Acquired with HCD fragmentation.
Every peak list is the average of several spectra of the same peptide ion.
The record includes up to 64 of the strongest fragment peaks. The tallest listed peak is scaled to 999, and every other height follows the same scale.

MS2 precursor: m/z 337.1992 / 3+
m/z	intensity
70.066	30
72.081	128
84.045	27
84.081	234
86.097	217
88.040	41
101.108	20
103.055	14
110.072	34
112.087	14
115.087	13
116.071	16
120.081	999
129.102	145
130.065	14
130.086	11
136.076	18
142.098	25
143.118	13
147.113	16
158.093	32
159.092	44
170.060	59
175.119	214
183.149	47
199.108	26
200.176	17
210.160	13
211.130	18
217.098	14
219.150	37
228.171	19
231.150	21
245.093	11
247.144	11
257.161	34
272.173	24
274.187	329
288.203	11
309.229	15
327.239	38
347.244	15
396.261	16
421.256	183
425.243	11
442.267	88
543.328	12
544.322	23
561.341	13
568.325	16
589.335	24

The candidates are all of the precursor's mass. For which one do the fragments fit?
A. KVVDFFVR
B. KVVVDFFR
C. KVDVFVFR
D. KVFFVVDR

Select A (KVVDFFVR).

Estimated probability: 99%
Assigned peaks: 72.081 is immonium V, 84.081 is immonium K-NH3, 88.040 is immonium D, 101.108 is a1, 112.087 is immonium R-NH3, 120.081 is immonium F, 158.093 is y1-NH3, 175.119 is y1, 200.176 is a2, 210.160 is b2-H2O, 211.130 is y3++, 219.150 is internal-FV-CO, 228.171 is b2, 247.144 is internal-FV, 257.161 is y2-NH3, 274.187 is y2, 309.229 is b3-H2O, 327.239 is b3, 421.256 is y3, 425.243 is b4-NH3, 442.267 is b4, 561.341 is a5, 568.325 is y4, 589.335 is b5